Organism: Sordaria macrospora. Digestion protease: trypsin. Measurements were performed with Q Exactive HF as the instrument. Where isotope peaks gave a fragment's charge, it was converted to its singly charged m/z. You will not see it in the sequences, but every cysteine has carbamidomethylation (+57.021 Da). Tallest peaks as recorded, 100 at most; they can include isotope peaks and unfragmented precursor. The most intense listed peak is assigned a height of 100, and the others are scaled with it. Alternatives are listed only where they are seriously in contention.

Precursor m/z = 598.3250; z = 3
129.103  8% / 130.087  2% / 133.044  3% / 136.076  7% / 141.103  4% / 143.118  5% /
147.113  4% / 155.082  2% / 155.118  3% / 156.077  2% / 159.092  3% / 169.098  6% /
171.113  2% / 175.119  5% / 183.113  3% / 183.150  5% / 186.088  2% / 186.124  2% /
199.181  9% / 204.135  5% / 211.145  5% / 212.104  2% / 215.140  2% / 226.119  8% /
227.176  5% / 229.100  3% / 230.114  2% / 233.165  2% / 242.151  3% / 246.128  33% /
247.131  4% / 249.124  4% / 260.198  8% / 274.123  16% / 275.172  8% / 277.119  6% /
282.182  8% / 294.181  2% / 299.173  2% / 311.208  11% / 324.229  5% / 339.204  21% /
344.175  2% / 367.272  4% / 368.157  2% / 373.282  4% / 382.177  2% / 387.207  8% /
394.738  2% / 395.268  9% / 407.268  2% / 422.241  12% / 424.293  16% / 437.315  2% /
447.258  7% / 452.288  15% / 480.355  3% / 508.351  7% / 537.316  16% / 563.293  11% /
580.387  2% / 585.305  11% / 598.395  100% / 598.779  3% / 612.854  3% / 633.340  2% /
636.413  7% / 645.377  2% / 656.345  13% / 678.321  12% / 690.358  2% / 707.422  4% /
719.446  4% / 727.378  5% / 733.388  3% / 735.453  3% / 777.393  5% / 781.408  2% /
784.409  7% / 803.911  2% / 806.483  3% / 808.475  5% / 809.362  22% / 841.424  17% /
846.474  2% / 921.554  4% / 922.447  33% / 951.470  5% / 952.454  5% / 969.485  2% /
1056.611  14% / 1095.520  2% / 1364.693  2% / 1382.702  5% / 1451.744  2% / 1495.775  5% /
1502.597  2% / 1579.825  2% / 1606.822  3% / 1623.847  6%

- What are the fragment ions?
  147.113: y1 +K, 204.135: y2 +G, 275.172: y3 +A, 422.241: y4 +F, 585.305: y5 +Y, 656.345: y6 +A, 727.378: y7 +A, 784.409: y8 +G, 841.424: y9 +G, 969.485: y10 +Q, 169.098: b2 +AP, 282.182: b3 +I, 395.268: b4 +I, 508.351: b5 +L, 636.413: b6 +Q, 129.103: y1-H2O, 130.087: y1-NH3, 186.124: y2-H2O, 952.454: y10-NH3, 719.446: b7-H2O, 806.483: b8-H2O, 141.103: a2, 367.272: a4, 480.355: a5, 186.088: internal-GGA, 324.229: internal-PII, 382.177: internal-AYF, 437.315: internal-PIIL, 136.076: imm. Y

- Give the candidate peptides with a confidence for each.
  APIILQTSQGGAAYFAGK (near certain, 99%)

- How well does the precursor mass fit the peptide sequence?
  The calculated m/z is 598.3246, so the error is +0.7 ppm.